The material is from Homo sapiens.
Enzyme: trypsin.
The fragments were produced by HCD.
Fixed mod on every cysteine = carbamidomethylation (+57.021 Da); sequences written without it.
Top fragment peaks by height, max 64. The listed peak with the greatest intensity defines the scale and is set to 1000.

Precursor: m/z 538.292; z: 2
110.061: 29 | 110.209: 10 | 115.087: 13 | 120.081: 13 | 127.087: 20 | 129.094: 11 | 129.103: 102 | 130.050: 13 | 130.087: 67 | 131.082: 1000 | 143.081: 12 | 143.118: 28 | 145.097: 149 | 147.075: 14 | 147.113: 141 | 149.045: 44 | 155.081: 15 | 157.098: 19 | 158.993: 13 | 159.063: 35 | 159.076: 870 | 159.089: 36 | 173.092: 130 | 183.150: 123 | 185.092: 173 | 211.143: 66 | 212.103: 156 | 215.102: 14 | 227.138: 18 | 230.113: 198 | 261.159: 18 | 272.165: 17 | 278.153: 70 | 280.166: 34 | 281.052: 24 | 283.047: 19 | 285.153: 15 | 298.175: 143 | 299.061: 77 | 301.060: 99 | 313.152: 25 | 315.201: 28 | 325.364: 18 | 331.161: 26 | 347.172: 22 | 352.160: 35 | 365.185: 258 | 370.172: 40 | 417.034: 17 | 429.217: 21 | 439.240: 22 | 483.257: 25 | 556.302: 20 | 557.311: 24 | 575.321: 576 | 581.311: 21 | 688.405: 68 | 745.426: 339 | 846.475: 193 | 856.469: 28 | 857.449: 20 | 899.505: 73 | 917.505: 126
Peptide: SAATGLPISMK
Reliability: 99%
PTMs: none
Calculated monoisotopic mass: 1074.5743 Da
Protein match: CD40 ligand (CD40LG, P29965)
Position in protein: 12-22
Species: Homo sapiens
Neutral mass: 1074.569 Da
Order not shown by the fragments: S1-A2, P7-I8
Annotation: [(115.087, "int(AA-CO)"), (129.103, "y1-H2O"), (130.087, "y1-NH3"), (131.082, "a2"), (143.081, "int(AA)"), (145.097, "int(AT-CO)"), (147.113, "y1"), (155.081, "int(AT-H2O)"), (159.076, "b2"), (173.092, "int(AT)"), (183.150, "int(LP-CO)"), (211.143, "int(LP)"), (212.103, "b3-H2O"), (230.113, "b3"), (278.153, "y2"), (280.166, "int(PIS-H2O)"), (298.175, "int(PIS)"), (313.152, "b4-H2O"), (331.161, "b4"), (347.172, "y3-H2O"), (365.185, "y3"), (370.172, "b5-H2O"), (429.217, "int(PISM)"), (483.257, "b6-H2O"), (557.311, "y5-H2O"), (575.321, "y5"), (688.405, "y6"), (745.426, "y7"), (846.475, "y8"), (899.505, "y9-H2O"), (917.505, "y9")]